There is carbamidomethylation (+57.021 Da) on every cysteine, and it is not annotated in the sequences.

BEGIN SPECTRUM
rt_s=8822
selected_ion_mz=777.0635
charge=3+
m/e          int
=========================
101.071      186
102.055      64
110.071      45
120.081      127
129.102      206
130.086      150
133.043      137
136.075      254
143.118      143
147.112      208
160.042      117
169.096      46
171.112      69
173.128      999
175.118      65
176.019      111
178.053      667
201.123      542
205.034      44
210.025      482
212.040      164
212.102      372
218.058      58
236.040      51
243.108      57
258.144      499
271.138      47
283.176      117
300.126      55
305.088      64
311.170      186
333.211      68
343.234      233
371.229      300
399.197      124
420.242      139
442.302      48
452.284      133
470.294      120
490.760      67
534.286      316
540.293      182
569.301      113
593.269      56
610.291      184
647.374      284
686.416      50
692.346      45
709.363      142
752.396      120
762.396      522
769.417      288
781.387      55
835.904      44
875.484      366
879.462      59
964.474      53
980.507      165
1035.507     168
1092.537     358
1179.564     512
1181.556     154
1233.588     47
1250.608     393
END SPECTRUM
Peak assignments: {"y1 +K": 147.11, "y3 +SV": 333.21, "y4 +S": 420.24, "y5 +N": 534.29, "y6 +I": 647.37, "y7 +D": 762.40, "y8 +L": 875.48, "y9 +C": 1035.51, "y10 +G": 1092.54, "y11 +S": 1179.56, "y12 +A": 1250.61, "b2 +TV": 201.12, "b3 +G": 258.14, "b4 +I": 371.23, "b5 +V": 470.29, "b8 +GNQ": 769.42, "b10 +PN": 980.51, "y1-H2O": 129.10, "y1-NH3": 130.09, "y12-NH3": 1233.59, "y16-H2O++": 835.90, "b5-H2O": 452.28, "b8-NH3": 752.40, "a2": 173.13, "a4": 343.23, "a5": 442.30, "int GI-CO": 143.12, "int GI": 171.11, "int PN": 212.10, "int GC": 218.06, "int NQ": 243.11, "int VGN": 271.14, "int SGC": 305.09, "int PNV": 311.17, "int VGNQ": 399.20, "immonium Q": 101.07, "immonium C(cam)": 133.04}
Proposed peptide: TVGIVGNQPNVASGCLDINSSVK
How sure: very high
Precursor error: -2.4 ppm
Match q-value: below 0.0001
Protein: Propionyl-CoA carboxylase beta chain, mitochondrial (Pccb, Q99MN9)
Residues: 353-375
Species: Mus musculus
Precursor neutral mass: 2328.169 Da
Order taken from the database: T1-V2, G6-Q8, P9-N10, S21-V22

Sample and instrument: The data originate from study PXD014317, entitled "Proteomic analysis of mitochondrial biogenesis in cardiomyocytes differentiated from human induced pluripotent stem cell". Species in the dataset: Homo sapiens and Mus musculus. The sample: material: heart; time: adult (90 days); extract: mitochondria-enriched protein extract. Enzyme: trypsin. Which instrument? Q Exactive.